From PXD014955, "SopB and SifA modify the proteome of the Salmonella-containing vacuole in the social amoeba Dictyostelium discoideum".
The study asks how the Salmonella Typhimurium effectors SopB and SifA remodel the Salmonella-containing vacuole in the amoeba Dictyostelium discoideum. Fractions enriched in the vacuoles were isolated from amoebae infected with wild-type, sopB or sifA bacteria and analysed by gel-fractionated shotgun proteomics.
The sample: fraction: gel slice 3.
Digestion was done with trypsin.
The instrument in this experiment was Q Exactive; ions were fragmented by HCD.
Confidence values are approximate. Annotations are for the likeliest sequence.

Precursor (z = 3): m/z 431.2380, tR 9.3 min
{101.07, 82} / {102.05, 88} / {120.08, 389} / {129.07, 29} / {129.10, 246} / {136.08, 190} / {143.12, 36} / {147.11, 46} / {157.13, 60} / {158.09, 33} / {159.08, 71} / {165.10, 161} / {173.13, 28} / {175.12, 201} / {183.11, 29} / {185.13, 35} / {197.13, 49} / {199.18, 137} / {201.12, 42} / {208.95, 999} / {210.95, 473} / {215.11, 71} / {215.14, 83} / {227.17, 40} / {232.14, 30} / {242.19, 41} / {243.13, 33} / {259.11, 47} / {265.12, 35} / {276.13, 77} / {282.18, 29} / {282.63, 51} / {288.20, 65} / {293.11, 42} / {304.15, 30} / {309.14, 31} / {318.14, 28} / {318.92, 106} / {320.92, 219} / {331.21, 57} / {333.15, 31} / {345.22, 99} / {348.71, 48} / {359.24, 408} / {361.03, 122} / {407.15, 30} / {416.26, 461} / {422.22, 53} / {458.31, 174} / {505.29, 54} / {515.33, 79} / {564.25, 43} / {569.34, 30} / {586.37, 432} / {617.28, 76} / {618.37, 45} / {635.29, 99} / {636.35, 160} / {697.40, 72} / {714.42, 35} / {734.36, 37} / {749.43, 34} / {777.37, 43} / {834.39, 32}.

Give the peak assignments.
immonium Q (101.07), a1 (102.05), immonium Y (136.08), y1-NH3 (158.09), y1 (175.12), a2 (265.12), y2 (288.20), b2 (293.11), y3 (345.22), y4 (416.26), y5 (515.33), y6-NH3 (569.34), y6 (586.37), b7 (777.37)

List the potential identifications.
{"EYIAQTAVAGLR": "85%", "EYIATQAVAGLR": "15%"}
Two adjacent residues could be the other way round.

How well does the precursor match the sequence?
With a calculated m/z of 431.2383, the error comes to -0.8 ppm.

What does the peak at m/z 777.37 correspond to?
m/z 777.37 is identified as b7, representing the first 7 residues (EYIAQTA), charge 1+.

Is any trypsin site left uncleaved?
The peptide contains none.

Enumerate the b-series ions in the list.
b2 and b7.